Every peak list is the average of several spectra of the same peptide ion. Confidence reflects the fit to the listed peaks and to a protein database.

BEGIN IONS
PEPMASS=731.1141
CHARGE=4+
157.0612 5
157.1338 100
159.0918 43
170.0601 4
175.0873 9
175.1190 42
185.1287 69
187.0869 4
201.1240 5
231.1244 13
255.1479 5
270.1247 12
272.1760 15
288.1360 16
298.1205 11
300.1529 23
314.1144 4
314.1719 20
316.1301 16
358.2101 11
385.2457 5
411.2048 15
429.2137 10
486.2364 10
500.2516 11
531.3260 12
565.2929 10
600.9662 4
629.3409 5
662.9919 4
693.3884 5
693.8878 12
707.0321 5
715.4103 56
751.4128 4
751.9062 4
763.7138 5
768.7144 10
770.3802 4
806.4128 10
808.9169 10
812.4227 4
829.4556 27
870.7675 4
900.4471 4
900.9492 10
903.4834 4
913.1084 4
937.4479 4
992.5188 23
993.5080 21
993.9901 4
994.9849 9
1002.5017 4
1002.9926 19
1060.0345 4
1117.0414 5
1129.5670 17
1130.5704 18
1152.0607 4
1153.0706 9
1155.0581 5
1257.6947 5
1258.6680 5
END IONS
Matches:
  ALEWLADIWWDDKKHYNPSLKDR with a sodium ion in place of a proton (+21.982 Da); the site is not settled 90%
What each peak is: 157.1338 [a2]; 159.0918 [imm W]; 175.1190 [y1]; 185.1287 [b2]; 201.1240 [int. SL]; 300.1529 [int. LAD]; 358.2101 [y6(2+)]; 486.2364 [int. WLAD]; 531.3260 [y4]; 565.2929 [y9(2+)]; 629.3409 [y10(2+)]; 693.3884 [y11(2+)]; 715.4103 [y6]; 812.4227 [y7-NH3]; 829.4556 [y7]; 913.1084 [y21(3+)]; 992.5188 [y8]; 993.5080 [y8 13C]; 1129.5670 [y9]; 1130.5704 [y9 13C]

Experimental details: Dissociation method: HCD.